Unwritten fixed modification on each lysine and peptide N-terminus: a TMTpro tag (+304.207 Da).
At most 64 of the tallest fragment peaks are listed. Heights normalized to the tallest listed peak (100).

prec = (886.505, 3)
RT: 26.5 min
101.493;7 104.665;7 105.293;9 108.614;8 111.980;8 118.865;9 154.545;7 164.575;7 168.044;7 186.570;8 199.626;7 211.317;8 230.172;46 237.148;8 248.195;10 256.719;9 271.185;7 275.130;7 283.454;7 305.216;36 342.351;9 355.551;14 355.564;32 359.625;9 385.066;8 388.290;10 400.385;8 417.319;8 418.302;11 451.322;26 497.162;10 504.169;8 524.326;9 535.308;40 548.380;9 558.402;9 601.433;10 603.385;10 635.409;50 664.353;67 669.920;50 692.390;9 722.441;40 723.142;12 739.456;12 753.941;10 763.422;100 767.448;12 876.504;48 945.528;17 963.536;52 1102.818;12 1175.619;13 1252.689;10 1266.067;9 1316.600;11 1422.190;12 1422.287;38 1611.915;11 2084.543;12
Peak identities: y1 +K at 451.322, y3 +PS at 635.409, y4 +S at 722.441, y7 2+ +PSK at 669.920, b2 +TE at 535.308, b3 +E at 664.353, b4 +V at 763.422, b5 +L at 876.504, b6 +S at 963.536, b8 +PD at 1175.619, b6-H2O at 945.528, cleaved tag at 305.216
Ranking:
1) TEEVLSPDGSPSKSPSK, probability 0.99
PTMs: only the fixed ones | Monoisotopic mass: 2656.4741 Da | Share of listed intensity explained: 50% | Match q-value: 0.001 | Source protein: Gamma-adducin (Add3, Q9QYB5) | Protein positions: 668-684 | Species: Mus musculus | Precursor neutral mass: 2656.493 Da | Residues the ladder does not order: T1-E2, P7-D8, G9-S10, P11-K13, P15-S16

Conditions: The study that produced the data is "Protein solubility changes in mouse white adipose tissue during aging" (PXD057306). This sample is of Mus musculus origin. The proteins underwent trypsin digestion. The measurements used Q Exactive HF as the mass spectrometer and HCD for fragmentation.